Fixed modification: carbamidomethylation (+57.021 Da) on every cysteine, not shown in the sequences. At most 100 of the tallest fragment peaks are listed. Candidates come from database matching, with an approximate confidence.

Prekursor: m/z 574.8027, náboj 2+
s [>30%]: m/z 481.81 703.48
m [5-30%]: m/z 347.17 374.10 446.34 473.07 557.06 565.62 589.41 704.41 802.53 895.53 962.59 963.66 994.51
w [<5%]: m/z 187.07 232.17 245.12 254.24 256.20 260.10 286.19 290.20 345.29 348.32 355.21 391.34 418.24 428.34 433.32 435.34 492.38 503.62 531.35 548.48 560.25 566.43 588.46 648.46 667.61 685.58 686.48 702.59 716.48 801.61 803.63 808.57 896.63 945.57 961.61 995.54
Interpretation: SVCVNPTHVK(+8) (99%)
Modifications: a heavy SILAC label on K10
Formula: C42[13C]6H81N13[15N]2O15S
Monoisotopic mass: 1147.5899 Da
Error: +0.8 ppm
Intensity explained: 80%
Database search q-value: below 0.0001
Precursor neutral mass: 1147.591 Da
Order taken from the database: none
What each peak is:
481.81 y8²⁺
703.48 y6
589.41 y5
802.53 y7
962.59 y8
347.17 b3
565.62 precursor-H2O²⁺
994.51 b9
473.07 y8-H2O²⁺
963.66 y8 iso1
895.53 b8
704.41 y6 iso1
446.34 b4
531.35 y9²⁺
560.25 b5
803.63 y7 iso1
391.34 y3
254.24 y2
995.54 b9 iso1
428.34 b4-H2O
187.07 b2
492.38 y4
896.63 b8 iso1

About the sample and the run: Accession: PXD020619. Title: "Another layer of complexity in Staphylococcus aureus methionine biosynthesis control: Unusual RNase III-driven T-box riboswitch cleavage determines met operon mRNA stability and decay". The analysed material came from Staphylococcus aureus subsp. aureus str. Newman. Sample conditions: strain: Newman; material: cells; medium: chemically defined medium without methionine; treatment: methionine addition after methionine deprivation; dose: 10 mM methionine. The protease here was trypsin. Fragment tolerance: 0.5 m/z.